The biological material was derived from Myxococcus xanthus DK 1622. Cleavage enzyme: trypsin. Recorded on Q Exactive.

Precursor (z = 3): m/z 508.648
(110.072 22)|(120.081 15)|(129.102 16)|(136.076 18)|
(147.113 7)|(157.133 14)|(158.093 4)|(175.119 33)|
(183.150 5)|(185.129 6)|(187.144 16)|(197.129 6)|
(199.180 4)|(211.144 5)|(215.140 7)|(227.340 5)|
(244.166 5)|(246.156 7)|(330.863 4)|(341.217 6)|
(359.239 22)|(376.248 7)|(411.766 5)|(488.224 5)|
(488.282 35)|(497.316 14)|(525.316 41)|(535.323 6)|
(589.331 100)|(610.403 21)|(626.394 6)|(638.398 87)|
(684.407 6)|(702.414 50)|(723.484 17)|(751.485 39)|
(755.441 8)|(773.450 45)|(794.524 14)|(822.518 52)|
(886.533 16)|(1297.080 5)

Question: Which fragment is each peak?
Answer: 175.119: y_1, 246.156: y_2, 359.239: y_3, 488.282: y_4, 589.331: y_5, 702.414: y_6, 773.450: y_7, 886.533: y_8, 525.316: b_5, 638.398: b_6, 751.485: b_7, 376.248: b_7 2+, 822.518: b_8, 411.766: b_8 2+, 158.093: y_1-NH3, 755.441: y_7-H2O, 497.316: a_5, 610.403: a_6, 723.484: a_7, 794.524: a_8, 157.133: internal-LA-CO, 185.129: internal-LA, 187.144: internal-LT-CO, 197.129: internal-LT-H2O, 215.140: internal-LT

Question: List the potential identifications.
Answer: RPASLLLALTELAR, 0.99

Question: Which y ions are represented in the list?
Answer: y1, y2, y3, y4, y5, y6, y7 and y8.

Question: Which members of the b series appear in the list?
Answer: b5, b6, b7 and b8.

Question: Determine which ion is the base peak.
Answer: At m/z 589.331: y_5, corresponding to the last 5 residues (TELAR), charge 1+.

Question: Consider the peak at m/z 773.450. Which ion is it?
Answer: m/z 773.450 represents y_7, namely the last 7 residues (ALTELAR), charge 1+.